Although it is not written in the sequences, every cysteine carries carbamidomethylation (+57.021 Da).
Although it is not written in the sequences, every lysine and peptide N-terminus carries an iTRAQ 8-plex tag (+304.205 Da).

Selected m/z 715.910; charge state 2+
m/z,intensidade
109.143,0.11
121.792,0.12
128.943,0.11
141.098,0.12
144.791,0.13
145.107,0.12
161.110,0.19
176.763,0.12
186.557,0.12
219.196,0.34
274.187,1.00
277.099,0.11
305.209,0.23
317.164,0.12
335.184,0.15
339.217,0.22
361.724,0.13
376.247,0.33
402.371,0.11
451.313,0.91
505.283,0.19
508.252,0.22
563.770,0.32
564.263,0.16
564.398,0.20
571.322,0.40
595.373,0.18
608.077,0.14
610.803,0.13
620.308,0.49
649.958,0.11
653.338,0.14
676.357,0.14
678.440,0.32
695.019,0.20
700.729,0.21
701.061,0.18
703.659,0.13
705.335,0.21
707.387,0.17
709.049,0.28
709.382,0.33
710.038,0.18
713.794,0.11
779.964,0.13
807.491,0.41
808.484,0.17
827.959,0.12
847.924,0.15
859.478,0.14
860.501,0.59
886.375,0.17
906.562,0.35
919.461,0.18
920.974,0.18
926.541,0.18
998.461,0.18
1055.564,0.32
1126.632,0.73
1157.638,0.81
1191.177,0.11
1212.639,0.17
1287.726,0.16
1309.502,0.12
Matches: {"AEELIPAEVR": "probable, 85%", "another sequence or form": "unlikely, 15%"}
Elemental formula: C56[13C]7H107N16[15N]O20
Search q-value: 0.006
Protein match: Peptidase C14 caspase domain-containing protein (PTTT1_LOCUS21408, A0A8J9T2N6)
Protein positions: 8-17
Organism: Phaeodactylum tricornutum
Observed mass: 1429.805 Da
Residues the ladder does not order: E3-I5, P6-E8, V9-R10
Interpreted peaks:
274.187,y2
571.322,y5
926.541,y8
1055.564,y9
376.247,b1
505.283,b2
860.501,b5
1157.638,b8
707.387,parent-NH3²⁺

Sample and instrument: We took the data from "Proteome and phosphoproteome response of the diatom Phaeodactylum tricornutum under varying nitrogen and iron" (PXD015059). The sample comes from Phaeodactylum tricornutum. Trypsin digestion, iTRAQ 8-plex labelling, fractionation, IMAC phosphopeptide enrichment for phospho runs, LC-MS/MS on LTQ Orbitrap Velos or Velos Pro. Enzyme used for proteolysis: trypsin. Instrument of acquisition: LTQ Orbitrap Velos.